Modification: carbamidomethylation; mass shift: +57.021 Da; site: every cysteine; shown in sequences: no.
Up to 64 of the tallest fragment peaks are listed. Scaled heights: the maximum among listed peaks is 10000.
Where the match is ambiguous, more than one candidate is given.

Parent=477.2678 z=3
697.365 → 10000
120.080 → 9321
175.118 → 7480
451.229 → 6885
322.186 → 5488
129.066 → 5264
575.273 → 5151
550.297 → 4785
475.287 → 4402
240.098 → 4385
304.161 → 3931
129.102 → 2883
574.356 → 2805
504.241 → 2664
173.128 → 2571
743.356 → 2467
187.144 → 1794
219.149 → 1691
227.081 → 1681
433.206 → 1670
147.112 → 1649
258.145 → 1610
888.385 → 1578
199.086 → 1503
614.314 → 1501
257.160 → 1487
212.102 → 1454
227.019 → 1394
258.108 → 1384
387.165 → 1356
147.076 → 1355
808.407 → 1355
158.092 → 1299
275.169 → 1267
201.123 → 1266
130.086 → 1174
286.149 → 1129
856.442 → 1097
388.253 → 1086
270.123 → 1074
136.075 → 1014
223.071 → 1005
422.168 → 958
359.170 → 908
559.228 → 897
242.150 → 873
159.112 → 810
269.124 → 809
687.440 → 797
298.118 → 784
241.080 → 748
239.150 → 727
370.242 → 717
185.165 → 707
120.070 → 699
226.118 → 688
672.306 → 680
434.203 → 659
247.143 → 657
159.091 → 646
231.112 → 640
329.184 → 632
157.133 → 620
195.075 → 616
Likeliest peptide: KQLEDELVSLQK (almost certain, 99%)
PTMs: none
Molecular formula: C62H108N16O22
Calculated monoisotopic mass: 1428.7824 Da
Error: -0.6 ppm
Bond coverage: 9 of 11
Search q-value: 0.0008
From protein: Tropomyosin alpha-1 chain (TPM1, P09493)
Protein positions: 37-48
Stretches of unproven order: K1-Q2, E4-D5
Peak assignments:
697.365 → 10000 <unassigned>
120.080 → 9321 <b(2)-H2O^2+>
175.118 → 7480 <unassigned>
451.229 → 6885 <unassigned>
322.186 → 5488 <unassigned>
129.066 → 5264 <unassigned>
575.273 → 5151 <unassigned>
550.297 → 4785 <unassigned>
475.287 → 4402 <y(4)>
240.098 → 4385 <unassigned>
304.161 → 3931 <unassigned>
129.102 → 2883 <y(1)-H2O>
574.356 → 2805 <y(5)>
504.241 → 2664 <unassigned>
173.128 → 2571 <unassigned>
743.356 → 2467 <b(6)>
187.144 → 1794 <unassigned>
219.149 → 1691 <unassigned>
227.081 → 1681 <unassigned>
433.206 → 1670 <unassigned>
147.112 → 1649 <y(1)>
258.145 → 1610 <y(2)-NH3>
888.385 → 1578 <unassigned>
199.086 → 1503 <unassigned>
614.314 → 1501 <b(5)>
257.160 → 1487 <b(2)>
212.102 → 1454 <unassigned>
227.019 → 1394 <unassigned>
258.108 → 1384 <unassigned>
387.165 → 1356 <unassigned>
147.076 → 1355 <unassigned>
808.407 → 1355 <unassigned>
158.092 → 1299 <unassigned>
275.169 → 1267 <y(2)>
201.123 → 1266 <unassigned>
130.086 → 1174 <y(1)-NH3>
286.149 → 1129 <unassigned>
856.442 → 1097 <b(7)>
388.253 → 1086 <y(3)>
270.123 → 1074 <unassigned>
136.075 → 1014 <unassigned>
223.071 → 1005 <unassigned>
422.168 → 958 <unassigned>
359.170 → 908 <unassigned>
559.228 → 897 <unassigned>
242.150 → 873 <unassigned>
159.112 → 810 <unassigned>
269.124 → 809 <unassigned>
687.440 → 797 <y(6)>
298.118 → 784 <unassigned>
241.080 → 748 <unassigned>
239.150 → 727 <b(2)-H2O>
370.242 → 717 <b(3)>
185.165 → 707 <unassigned>
120.070 → 699 <unassigned>
226.118 → 688 <unassigned>
672.306 → 680 <unassigned>
434.203 → 659 <unassigned>
247.143 → 657 <unassigned>
159.091 → 646 <unassigned>
231.112 → 640 <unassigned>
329.184 → 632 <int. SLQ>
157.133 → 620 <unassigned>
195.075 → 616 <unassigned>

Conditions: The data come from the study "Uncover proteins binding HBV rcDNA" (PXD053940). This one is from Homo sapiens. Sample details: strain: HepG2-NTCP-K7; material: cell extract; time: 5 min; extract: streptavidin bead pull-down, urea elution. The digest was prepared with trypsin. Fragmentation by HCD; spectra measured on Orbitrap Exploris 480.